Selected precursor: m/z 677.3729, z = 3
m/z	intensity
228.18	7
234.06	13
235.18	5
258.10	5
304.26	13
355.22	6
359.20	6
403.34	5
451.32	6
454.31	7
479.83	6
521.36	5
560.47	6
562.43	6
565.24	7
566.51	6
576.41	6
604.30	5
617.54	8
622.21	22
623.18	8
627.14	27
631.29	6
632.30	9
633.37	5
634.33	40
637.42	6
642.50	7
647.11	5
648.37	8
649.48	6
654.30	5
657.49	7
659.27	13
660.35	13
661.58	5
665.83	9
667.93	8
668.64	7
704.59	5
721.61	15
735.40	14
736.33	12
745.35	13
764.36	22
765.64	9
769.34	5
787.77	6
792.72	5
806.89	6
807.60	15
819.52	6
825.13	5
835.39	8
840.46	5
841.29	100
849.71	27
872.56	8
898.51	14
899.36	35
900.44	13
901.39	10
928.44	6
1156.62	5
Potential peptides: {"[Carbamidomethyl]-LRNWHHGLSAQILNVKS": "65%", "LRNWH[Carbamidomethyl]HGLSAQILNVKS": "5%"}
Neutral mass: 2029.097 Da
Labelled peaks under the best match: 634.33 is y(12)^2, 899.36 is b(15)^2, 627.14 is b(4), 849.71 is b(14)^2, 764.36 is b(5), 234.06 is y(2), 872.56 is y(8), 565.24 is y(11)^2, 451.32 is b(6)^2

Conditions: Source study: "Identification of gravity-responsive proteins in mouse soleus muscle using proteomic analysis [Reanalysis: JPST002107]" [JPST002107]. Sample organism: Mus musculus. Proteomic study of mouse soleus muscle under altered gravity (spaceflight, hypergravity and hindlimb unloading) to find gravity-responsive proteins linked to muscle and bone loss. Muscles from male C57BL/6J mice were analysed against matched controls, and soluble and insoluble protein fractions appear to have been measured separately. For digestion, trypsin was used. Mass spectrometer LTQ Orbitrap Elite, fragmentation CID. Fragment tolerance: 0.5 m/z.